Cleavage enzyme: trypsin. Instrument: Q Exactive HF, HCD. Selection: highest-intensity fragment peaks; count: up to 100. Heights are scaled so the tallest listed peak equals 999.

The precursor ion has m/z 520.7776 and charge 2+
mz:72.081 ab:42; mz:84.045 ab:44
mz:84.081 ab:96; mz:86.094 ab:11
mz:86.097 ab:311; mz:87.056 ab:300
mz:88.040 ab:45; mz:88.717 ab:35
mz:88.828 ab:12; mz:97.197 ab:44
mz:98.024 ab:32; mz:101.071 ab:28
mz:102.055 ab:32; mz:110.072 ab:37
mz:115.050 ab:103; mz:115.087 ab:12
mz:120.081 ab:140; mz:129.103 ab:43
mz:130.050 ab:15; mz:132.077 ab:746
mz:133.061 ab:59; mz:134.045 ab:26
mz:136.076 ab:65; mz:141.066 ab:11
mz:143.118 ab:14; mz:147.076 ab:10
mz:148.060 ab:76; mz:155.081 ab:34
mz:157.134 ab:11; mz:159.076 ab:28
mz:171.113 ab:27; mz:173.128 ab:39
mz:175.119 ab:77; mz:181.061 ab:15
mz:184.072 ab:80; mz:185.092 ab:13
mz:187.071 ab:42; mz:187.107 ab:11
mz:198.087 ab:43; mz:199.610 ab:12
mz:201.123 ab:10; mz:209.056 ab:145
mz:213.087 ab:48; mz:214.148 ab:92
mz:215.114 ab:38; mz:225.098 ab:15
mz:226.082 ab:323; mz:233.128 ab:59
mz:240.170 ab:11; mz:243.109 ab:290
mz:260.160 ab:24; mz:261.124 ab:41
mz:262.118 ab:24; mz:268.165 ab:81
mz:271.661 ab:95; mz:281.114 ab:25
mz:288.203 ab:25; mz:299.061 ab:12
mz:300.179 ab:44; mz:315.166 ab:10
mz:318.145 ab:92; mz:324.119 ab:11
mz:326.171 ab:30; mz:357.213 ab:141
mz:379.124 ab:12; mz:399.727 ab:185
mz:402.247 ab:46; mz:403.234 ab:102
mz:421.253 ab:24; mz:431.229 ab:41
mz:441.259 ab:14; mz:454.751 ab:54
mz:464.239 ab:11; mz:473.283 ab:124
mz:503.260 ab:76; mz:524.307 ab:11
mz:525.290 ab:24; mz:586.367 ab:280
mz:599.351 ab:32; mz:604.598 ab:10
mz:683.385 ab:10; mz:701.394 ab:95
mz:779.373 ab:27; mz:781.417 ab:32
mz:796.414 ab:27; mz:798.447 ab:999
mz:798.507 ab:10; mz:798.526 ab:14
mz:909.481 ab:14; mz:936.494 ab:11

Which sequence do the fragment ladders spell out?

At charge 2+, a precursor m/z of 520.7776 gives a neutral mass of 1039.541 Da.

The y-ion series, read from the C-terminus, with a start of 19.018 (water plus a proton):
y1 175.119: +156.101 = R
y2 288.203: +113.084 = L/I
y3 402.247: +114.044 = N
y4 473.283: +71.036 = A
y5 586.367: +113.084 = L/I
y6 701.394: +115.027 = D
y7 798.447: +97.053 = P
Between the last y ion and the whole peptide (MH+): 242.10 = a gap that may be N + Q (this step gives no order)

Together the steps give <242.10>PDLANLR, with each open stretch written as its mass. Each L may be isoleucine.

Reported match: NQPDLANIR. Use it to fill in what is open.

242.10 = NQ (calculated 242.102)
Its calculated mass is 1039.541 Da, and the precursor gives 1039.541.

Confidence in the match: very strong, 99%
Ion assignments:
84.05,imm. Q-NH3
86.10,imm. L/I
87.06,a1
88.04,imm. D
101.07,imm. Q
175.12,y1
185.09,internal-PD-CO
213.09,internal-PD
215.11,a2
225.10,b2-H2O
226.08,b2-NH3
243.11,b2
288.20,y2
326.17,internal-PDL
399.73,y7 2+
402.25,y3
454.75,y8-H2O 2+
473.28,y4
586.37,y5
683.39,y6-H2O
701.39,y6
781.42,y7-NH3
798.45,y7
909.48,y8-NH3